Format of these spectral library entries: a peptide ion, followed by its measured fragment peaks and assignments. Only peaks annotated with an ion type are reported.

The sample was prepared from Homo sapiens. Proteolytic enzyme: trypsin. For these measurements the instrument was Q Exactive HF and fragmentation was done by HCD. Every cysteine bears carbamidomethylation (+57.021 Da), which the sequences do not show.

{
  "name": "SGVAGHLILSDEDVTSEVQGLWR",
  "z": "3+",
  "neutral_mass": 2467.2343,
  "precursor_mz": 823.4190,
  "MZ": [101.071, 102.056, 110.072, 175.120, 228.135, 251.151, 360.101, 361.198, 447.137, 531.304, 622.330, 647.819, 648.319, 659.367, 697.351, 735.421, 758.433, 848.497, 887.476, 974.501, 1075.552, 1294.632],
  "height": [479, 218, 319, 691, 467, 265, 205, 380, 203, 583, 299, 200, 202, 817, 194, 503, 580, 339, 345, 751, 999, 523],
  "ion": ["immonium Q", "immonium E", "immonium H", "y1", "int VQ", "int HL", "int DED", "y2", "int SDED", "y4", "b7", "b13^2", "b13^2+i", "y5", "b14^2", "b8", "y6", "b9", "y7", "y8", "y9", "b13"]
}
Assignment confidence: 99%

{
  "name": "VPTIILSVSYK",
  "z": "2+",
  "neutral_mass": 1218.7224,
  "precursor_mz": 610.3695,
  "MZ": [129.103, 130.087, 136.076, 147.113, 169.134, 197.129, 397.207, 560.835, 696.400, 809.475, 922.558, 1023.618],
  "height": [999, 184, 541, 359, 196, 271, 160, 191, 319, 344, 305, 314],
  "ion": ["y1-18", "y1-17", "immonium Y", "y1", "a2", "b2", "y3", "y10^2", "y6", "y7", "y8", "y9"]
}
Assignment confidence: 99%

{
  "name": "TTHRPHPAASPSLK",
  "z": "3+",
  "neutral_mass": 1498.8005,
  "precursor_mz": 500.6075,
  "MZ": [110.072, 129.103, 130.087, 147.113, 175.107, 185.092, 203.104, 240.134, 260.198, 365.692, 385.724, 519.766, 528.772, 531.311, 602.352, 620.813, 649.362, 673.388, 730.378, 770.442],
  "height": [319, 999, 827, 911, 171, 138, 176, 193, 157, 185, 513, 208, 171, 161, 158, 213, 230, 230, 528, 246],
  "ion": ["immonium H", "y1-18", "y1-17", "y1", "a2", "b2-18", "b2", "int PAA", "y2", "b6^2", "y8^2", "b10-18^2", "b10^2", "y5", "y6", "b12^2", "y12^2", "y7", "b6", "y8"]
}
Assignment confidence: 99%